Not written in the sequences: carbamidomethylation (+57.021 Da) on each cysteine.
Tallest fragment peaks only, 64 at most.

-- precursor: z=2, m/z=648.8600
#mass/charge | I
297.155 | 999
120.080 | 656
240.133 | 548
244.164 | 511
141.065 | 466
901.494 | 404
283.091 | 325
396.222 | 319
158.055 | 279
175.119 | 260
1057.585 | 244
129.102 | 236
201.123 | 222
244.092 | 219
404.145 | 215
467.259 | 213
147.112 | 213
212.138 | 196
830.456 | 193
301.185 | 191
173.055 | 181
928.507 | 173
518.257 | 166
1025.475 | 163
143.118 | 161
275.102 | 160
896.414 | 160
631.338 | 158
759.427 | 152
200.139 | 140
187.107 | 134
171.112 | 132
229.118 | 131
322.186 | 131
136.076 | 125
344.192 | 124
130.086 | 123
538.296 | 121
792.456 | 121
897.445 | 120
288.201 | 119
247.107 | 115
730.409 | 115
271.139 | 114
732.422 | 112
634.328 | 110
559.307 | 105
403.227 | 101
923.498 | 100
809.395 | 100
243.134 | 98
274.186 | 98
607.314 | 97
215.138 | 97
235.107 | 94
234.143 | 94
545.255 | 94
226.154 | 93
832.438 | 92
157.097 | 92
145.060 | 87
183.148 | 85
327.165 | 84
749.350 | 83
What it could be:
#1 [+43.0058]-PVGVAASLSDIPK (confidence 99%)
Mods: carbamylation on the N-terminus | Formula: C57H97N15O19 | Calculated monoisotopic mass: 1295.7085 Da | Mass error: -2.4 ppm | Intensity explained: 49% | Species: Homo sapiens | Neutral mass: 1295.705 Da | Residues the ladder does not order: S7-L8, S9-I11
Assignments: b3 297.155; b2 240.133; y2 244.164; b1 141.065; y9 901.494; b4 396.222; y11 1057.585; y1-H2O 129.102; int(SL) 201.123; b5 467.259; y1 147.112; a2 212.138; y8 830.456; int(VA-CO) 143.118; y7 759.427; int(VA) 171.112; int(DI) 229.118; y1-NH3 130.086; b6 538.296; y5 559.307; b7-H2O 607.314; y2-H2O 226.154; int(VG) 157.097

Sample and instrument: The sample was sourced from Homo sapiens. Sample details: run type: fraction series; strain: HEK293; material: cells; dose: 1 mg peptide; fraction: 01. Peptides were produced with trypsin as the protease. Peptide fragmentation: HCD.